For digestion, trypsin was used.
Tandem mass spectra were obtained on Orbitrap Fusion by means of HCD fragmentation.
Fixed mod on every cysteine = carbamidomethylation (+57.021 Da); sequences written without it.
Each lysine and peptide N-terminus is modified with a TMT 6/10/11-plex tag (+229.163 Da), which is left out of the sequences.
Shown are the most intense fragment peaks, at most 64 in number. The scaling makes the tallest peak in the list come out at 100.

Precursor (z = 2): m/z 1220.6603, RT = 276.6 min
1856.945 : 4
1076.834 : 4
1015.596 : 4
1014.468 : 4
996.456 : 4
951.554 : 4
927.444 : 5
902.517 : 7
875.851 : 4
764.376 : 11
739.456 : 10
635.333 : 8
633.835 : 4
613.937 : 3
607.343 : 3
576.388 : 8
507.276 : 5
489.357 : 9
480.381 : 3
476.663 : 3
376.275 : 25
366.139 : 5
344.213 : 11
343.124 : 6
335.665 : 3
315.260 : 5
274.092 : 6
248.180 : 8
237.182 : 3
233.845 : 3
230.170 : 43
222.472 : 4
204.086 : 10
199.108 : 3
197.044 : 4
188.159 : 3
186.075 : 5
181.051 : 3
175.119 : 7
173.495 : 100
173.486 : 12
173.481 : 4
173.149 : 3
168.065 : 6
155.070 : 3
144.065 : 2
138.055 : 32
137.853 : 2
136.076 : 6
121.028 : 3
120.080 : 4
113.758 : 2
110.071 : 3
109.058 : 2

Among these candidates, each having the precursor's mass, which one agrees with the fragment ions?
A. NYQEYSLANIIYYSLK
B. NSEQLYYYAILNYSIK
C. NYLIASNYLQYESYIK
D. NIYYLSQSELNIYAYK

(A)
Matched b and y ions by option: 12 for A, 5 for B, 5 for C and 2 for D.

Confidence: secure, 99%
Fragment annotation:
mz,ion
136.076,imm Y
230.170,tag ion
344.213,b1
376.275,y1
489.357,y2
507.276,b2
576.388,y3
607.343,a3
635.333,b3
739.456,y4
764.376,b4
902.517,y5
927.444,b5
996.456,b6-H2O
1014.468,b6
1015.596,y6